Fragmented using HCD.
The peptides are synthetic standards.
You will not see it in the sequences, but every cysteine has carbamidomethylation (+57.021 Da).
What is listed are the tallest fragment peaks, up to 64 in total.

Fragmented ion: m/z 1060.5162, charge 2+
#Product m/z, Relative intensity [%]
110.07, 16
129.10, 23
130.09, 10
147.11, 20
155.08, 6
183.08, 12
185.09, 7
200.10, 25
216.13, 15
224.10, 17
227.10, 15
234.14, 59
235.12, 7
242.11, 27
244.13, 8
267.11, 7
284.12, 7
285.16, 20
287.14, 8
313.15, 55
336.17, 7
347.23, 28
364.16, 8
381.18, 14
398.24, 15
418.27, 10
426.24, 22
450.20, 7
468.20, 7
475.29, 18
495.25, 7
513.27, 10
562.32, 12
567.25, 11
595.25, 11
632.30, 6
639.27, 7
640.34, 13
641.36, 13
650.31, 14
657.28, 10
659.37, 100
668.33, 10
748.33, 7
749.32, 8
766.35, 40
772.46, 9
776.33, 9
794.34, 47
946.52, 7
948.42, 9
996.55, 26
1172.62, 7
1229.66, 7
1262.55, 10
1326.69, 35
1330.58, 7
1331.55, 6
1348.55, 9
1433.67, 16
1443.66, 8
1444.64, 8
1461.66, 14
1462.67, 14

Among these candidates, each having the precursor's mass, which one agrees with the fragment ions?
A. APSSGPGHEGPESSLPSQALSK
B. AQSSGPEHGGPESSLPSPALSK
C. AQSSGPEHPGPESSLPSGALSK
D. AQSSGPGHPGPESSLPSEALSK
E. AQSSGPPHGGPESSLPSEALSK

Chosen: C (AQSSGPEHPGPESSLPSGALSK). For the b and y ions, the match counts are 5 for A, 9 for B, 17 for C, 6 for D and 6 for E.

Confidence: very strong, 99%
Ion assignments:
y(1)	147.11
y(2)	234.14
y(3)	347.23
y(4)	418.27
y(5)	475.29
y(6)	562.32
y(7)	659.37
y(8)	772.46
y(10)	946.52
y(12)	1172.62
y(14)	1326.69
b(2)	200.10
b(3)	287.14
b(7)	657.28
b(8)	794.34
b(10)	948.42
b(15)	1461.66
y(1)-18	129.10
y(1)-17	130.09
y(2)-18	216.13
y(7)-18	641.36
b(2)-17	183.08
b(7)-18	639.27
b(8)-18	776.33
b(14)-17	1331.55
b(15)-18	1443.66
b(15)-17	1444.64
a(8)	766.35
a(15)	1433.67
GP internal	155.08
PS internal	185.09
SGP-18 internal	224.10
PE internal	227.10
HP internal	235.12
SGP internal	242.11
EH internal	267.11
GPE internal	284.12
PSGA internal	313.15
PEH internal	364.16
PGPE internal	381.18
PSGAL internal	426.24
imm(H)	110.07